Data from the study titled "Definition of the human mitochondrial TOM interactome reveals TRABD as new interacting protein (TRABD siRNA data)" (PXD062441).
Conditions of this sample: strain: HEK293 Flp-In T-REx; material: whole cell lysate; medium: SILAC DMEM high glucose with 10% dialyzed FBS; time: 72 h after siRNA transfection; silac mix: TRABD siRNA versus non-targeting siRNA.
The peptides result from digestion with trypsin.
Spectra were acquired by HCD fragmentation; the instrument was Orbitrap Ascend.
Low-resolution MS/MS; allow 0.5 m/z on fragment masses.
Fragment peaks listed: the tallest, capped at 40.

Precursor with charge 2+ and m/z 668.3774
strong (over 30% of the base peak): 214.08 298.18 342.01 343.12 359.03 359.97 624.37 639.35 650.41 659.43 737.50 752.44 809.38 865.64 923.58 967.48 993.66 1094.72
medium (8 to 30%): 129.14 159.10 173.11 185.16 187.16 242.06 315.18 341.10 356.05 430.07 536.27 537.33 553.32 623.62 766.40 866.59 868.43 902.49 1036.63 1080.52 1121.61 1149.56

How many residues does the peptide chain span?
Number of residues: 11.

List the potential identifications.
QITQLLPEDLR(+10.01) (very strong)

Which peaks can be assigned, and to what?
  185.16 y_1
  298.18 y_2
  639.35 y_5
  752.44 y_6
  865.64 y_7
  993.66 y_8
  1094.72 y_9
  242.06 b_2
  923.58 b_8
  214.08 a_2
  315.18 a_3
  659.43 precursor-H2O(2+)

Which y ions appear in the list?
y1, y2, y5, y6, y7, y8 and y9.

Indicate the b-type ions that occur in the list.
b2 and b8.